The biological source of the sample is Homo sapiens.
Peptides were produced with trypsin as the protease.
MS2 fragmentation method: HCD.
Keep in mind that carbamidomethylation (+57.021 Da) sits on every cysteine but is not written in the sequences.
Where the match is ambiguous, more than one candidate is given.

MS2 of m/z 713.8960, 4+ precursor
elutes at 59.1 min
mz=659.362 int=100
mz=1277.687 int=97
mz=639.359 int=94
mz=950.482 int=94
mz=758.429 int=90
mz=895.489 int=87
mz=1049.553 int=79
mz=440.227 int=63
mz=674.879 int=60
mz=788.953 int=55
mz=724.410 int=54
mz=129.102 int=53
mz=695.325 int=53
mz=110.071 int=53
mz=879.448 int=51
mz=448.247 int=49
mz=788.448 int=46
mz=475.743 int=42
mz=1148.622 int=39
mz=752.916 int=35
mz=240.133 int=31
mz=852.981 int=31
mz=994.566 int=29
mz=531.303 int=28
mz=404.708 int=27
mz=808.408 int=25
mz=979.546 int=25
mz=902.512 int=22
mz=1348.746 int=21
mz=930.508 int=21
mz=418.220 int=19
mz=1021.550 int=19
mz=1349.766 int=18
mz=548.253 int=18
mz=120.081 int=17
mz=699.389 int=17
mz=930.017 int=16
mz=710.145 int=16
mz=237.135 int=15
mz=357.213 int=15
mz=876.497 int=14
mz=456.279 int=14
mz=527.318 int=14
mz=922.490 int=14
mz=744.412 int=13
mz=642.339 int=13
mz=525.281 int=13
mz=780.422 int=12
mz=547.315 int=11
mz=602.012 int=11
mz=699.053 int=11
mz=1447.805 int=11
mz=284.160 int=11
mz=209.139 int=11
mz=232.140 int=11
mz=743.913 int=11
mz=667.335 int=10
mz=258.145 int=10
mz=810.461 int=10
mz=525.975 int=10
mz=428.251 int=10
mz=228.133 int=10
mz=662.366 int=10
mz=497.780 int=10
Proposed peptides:
#1 RNYNFIAAVVEKVAPSVVHVQLWGR - secure
Modifications: none; Molecular formula: C132H206N38O33; Calculated mass: 2851.5610 Da; Share of listed intensity explained: 81%; Observed mass: 2851.555 Da; Residues the ladder does not order: R1-N4, P15-S16, G24-R25
What each peak is: 110.071 (imm H); 120.081 (imm F); 209.139 (internal VH-CO); 228.133 (internal VQ); 232.140 (y2); 237.135 (internal VH); 240.133 (internal EK-H2O); 258.145 (internal EK); 284.160 (internal PSV); 357.213 (internal VEK); 404.708 (b6++); 418.220 (y3); 428.251 (internal EKVA); 440.227 (b7++); 448.247 (y7++); 456.279 (internal VVEK); 475.743 (b8++); 497.780 (y8++); 525.281 (b9++); 525.975 (y14+++); 531.303 (y4); 547.315 (y9++); 548.253 (b4); 602.012 (y16+++); 639.359 (y11++); 642.339 (y5-NH3); 659.362 (y5); 667.335 (a5); 674.879 (y12++); 695.325 (b5); 699.053 (b19+++); 699.389 (b19+++ isotope); 724.410 (y13++); 743.913 (b13-H2O++); 744.412 (b13-H2O++ isotope); 752.916 (b13++); 758.429 (y6); 808.408 (b6); 852.981 (y15++); 879.448 (b7); 895.489 (y7); 902.512 (y16++); 922.490 (a8); 930.017 (b17++); 950.482 (b8); 979.546 (b18++); 994.566 (y8); 1049.553 (b9); 1148.622 (b10); 1348.746 (y12); 1447.805 (y13)